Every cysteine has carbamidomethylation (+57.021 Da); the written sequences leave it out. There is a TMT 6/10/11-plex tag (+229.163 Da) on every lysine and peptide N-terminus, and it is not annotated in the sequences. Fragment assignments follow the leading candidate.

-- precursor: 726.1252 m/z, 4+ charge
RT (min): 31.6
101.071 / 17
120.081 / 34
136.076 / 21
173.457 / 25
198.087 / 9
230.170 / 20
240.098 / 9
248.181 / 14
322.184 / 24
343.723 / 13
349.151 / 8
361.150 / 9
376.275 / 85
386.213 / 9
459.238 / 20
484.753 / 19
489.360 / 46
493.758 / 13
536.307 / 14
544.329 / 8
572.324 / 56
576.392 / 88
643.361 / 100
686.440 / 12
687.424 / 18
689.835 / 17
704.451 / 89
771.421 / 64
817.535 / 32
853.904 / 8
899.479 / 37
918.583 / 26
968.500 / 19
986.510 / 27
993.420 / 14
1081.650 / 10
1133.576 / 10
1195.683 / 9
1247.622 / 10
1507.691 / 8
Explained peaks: y1 +K = 376.275, y2 +L = 489.360, y3 +S = 576.392, y4 +Q = 704.451, y5 +I = 817.535, y6 +T = 918.583, y7 +Y = 1081.650, y8 +N = 1195.683, b2 +DN = 459.238, b3 +L = 572.324, b4 +A = 643.361, b5 +Q = 771.421, b6 +Q = 899.479, b7 +S = 986.510, b8 +F = 1133.576, b9 +N = 1247.622, y4-H2O = 686.440, y4-NH3 = 687.424, y4-H2O²⁺ = 343.723, b7-H2O = 968.500, a3 = 544.329, int SFN = 349.151, imm. Q = 101.071, imm. F = 120.081, imm. Y = 136.076, intact tag = 230.170
Sequence: DNLAQQSFNMEQANYTIQSLK (99%)
Theoretical neutral mass: 2900.4744 Da
Precursor mass error: -0.9 ppm
Share of listed intensity explained: 82%
Bonds covered: 16 of 20
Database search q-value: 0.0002
Source protein: Charged multivesicular body protein 5 (CHMP5, Q9NZZ3)
Protein positions: 80-100
Protein's organism: Homo sapiens
Measured neutral mass: 2900.472 Da
Order taken from the database: D1-N2, M10-A13

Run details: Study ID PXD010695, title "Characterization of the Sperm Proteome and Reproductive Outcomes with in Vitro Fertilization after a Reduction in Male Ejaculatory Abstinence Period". Biological source: Homo sapiens. Conditions of this sample: material: sperm from semen; clinical group: normal. Digestion: trypsin. The instrument was Orbitrap Fusion, and the fragmentation method was HCD.